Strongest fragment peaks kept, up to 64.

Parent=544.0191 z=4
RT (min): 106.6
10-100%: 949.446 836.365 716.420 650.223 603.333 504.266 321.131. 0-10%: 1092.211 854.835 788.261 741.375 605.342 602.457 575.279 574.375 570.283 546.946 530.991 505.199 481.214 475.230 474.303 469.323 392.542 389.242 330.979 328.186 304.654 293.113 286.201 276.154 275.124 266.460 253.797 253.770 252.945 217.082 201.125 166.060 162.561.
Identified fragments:
  276.15 y2
  389.24 y3
  504.27 y4
  603.33 y5
  716.42 y6
  275.12 b2
  836.37 b7
  949.45 b8
  475.23 b8++
  505.20 b4-H2O
  217.08 internal ES
  293.11 internal YE
  328.19 internal LVD
Sequence: HHM[Oxidation]TIAEIYESELVDIEK
P(correct): 90%
Other candidates: none found
Calculated monoisotopic mass: 2172.0409 Da; Explained intensity: 44%; Bonds covered: 8 of 17; Order not shown by the fragments: M3-E7, Y9-E12, E17-K18

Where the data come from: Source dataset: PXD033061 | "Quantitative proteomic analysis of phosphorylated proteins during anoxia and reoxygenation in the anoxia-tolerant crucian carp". The sample derives from Carassius carassius. Conditions of this sample: material: brain; extract: phosphopeptides (TiO2 enrichment). The peptides come from proteins digested with trypsin. Data were collected on Q Exactive.